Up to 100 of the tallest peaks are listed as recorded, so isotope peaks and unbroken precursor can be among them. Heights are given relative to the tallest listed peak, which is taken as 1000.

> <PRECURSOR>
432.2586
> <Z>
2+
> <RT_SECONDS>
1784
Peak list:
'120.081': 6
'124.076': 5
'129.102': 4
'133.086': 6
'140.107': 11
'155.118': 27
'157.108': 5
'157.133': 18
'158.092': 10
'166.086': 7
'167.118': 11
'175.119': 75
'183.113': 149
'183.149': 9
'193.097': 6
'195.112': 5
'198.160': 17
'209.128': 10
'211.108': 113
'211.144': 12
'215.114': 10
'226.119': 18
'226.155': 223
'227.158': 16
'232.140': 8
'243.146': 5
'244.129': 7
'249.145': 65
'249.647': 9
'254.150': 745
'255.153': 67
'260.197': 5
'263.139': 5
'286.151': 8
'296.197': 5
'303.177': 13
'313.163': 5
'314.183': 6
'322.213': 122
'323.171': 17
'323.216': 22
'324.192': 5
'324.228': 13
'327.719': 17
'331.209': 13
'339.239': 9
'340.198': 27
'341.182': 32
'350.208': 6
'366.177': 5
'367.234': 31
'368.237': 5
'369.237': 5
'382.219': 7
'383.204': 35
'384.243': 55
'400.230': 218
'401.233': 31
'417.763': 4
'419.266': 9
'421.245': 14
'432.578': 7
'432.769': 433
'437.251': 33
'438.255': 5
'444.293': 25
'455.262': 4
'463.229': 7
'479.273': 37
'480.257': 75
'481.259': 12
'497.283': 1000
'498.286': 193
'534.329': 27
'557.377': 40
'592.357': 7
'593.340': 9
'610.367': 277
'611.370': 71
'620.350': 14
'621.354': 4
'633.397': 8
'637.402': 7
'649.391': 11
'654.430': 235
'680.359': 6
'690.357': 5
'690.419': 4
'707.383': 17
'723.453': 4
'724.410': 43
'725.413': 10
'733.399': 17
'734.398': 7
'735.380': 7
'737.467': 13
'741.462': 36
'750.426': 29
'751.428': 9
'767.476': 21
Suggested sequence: (+26)-INIPPQR
Probability correct: 85%
Error: +0.2 ppm
Backbone bonds with an ion: 6 of 6
Order not fixed by the main ion series: none
Matched peaks: 140.107 -> b1, 157.108 -> y1-H2O, 158.092 -> y1-NH3, 167.118 -> internal PP-CO, 175.119 -> y1, 183.149 -> internal IP-CO, 195.112 -> internal PP, 211.144 -> internal IP, 226.119 -> internal PQ, 226.155 -> a2, 227.158 -> a2 iso1, 249.145 -> y4^2, 249.647 -> y4^2 iso1, 254.150 -> b2, 255.153 -> b2 iso1, 286.151 -> y2-NH3, 303.177 -> y2, 323.171 -> internal PPQ, 339.239 -> a3, 350.208 -> b3-NH3, 367.234 -> b3, 368.237 -> b3 iso1, 382.219 -> y3-H2O, 383.204 -> y3-NH3, 400.230 -> y3, 401.233 -> y3 iso1, 479.273 -> y4-H2O, 480.257 -> y4-NH3, 481.259 -> y4-NH3 iso1, 497.283 -> y4, 498.286 -> y4 iso1, 593.340 -> y5-NH3, 610.367 -> y5, 611.370 -> y5 iso1, 707.383 -> y6-NH3, 724.410 -> y6, 725.413 -> y6 iso1

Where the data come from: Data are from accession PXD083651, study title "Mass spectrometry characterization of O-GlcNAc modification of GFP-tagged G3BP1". The study's record names Homo sapiens and Rattus norvegicus. enzyme=trypsin. Recorded with HCD fragmentation (instrument: Orbitrap Fusion Lumos).